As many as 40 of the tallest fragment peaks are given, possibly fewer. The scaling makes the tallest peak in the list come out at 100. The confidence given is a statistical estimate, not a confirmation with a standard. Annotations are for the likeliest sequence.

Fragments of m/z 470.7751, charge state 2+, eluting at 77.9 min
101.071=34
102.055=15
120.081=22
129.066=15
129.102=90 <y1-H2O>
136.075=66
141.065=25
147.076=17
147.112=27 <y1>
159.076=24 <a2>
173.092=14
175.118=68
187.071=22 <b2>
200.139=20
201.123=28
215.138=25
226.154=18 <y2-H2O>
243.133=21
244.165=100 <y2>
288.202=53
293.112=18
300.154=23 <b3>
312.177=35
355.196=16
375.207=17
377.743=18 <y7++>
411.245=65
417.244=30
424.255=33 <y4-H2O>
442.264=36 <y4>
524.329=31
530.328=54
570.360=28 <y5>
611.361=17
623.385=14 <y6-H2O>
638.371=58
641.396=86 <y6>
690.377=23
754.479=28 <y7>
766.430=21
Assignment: ADIAKPTPK
Confidence: 0.99
Lower-ranked matches: n/a
Chemical formula: C42H73N11O13
Error: -3.5 ppm
Cleavages seen: 6 of 8
Source protein: Glucans biosynthesis protein G (opgG, Q9KSG8)
Order taken from the database: A1-D2, P6-T7

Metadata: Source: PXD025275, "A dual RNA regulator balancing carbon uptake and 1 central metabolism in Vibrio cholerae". This one is from Vibrio cholerae O1 biovar El Tor str. N16961. Experimental condition: material: cell lysate immunoprecipitate; genotype: wild type with SPA-tagged vcdP over-expression plasmid; treatment: anti-FLAG pull-down; medium: LB; time: mid-log phase. Digestion of the proteins employed trypsin. Mass spectrometer: Q Exactive Plus. Fragmentation method: HCD.